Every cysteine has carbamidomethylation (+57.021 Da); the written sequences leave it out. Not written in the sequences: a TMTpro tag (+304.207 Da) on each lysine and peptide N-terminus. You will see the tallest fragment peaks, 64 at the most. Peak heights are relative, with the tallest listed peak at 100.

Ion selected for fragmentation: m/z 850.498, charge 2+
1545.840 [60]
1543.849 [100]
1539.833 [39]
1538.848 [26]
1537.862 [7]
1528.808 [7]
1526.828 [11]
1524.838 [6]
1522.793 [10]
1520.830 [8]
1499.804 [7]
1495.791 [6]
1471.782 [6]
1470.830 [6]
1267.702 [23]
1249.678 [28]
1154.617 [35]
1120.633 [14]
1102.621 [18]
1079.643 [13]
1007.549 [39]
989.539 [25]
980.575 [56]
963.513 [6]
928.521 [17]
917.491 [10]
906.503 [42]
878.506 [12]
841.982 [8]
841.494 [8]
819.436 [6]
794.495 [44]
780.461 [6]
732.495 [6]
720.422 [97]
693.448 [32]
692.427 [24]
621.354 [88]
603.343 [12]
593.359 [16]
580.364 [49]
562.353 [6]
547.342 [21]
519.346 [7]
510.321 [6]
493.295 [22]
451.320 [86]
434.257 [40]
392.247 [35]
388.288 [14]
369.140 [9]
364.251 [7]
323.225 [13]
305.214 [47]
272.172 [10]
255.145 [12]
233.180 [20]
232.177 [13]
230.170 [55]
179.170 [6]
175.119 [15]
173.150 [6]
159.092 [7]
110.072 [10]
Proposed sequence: STQVWTIEK
Assignment confidence: secure
Calculated monoisotopic mass: 1698.9802 Da
Matched intensity: 56%
Bond coverage: 8 of 8
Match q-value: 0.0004
Source protein: Kinesin-like protein KIF13A (KIF13A, Q9H1H9)
Organism: Homo sapiens
Fragment ions:
ion	m/z
y1+	451.32
y2+	580.36
y3+	693.45
y4+	794.50
y5+	980.58
y6+	1079.64
b1+	392.25
b2+	493.30
b3+	621.35
b4+	720.42
b5+	906.50
b6+	1007.55
b7+	1120.63
b8+	1249.68
y2-H2O+	562.35
b3-H2O+	603.34
b6-H2O+	989.54
b7-H2O+	1102.62
a1+	364.25
a3+	593.36
a4+	692.43
a5+	878.51
precursor-H2O++	841.49
precursor-NH3++	841.98
imm(W)	159.09
tag ion	305.21

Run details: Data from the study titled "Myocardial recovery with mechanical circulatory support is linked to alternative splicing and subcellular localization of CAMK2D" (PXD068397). Taxon: Homo sapiens. Protease used: trypsin. Data acquired on Q Exactive HF-X. These are deconvoluted peaks, so an ion of higher charge, the precursor included, can appear at its 1+ m/z.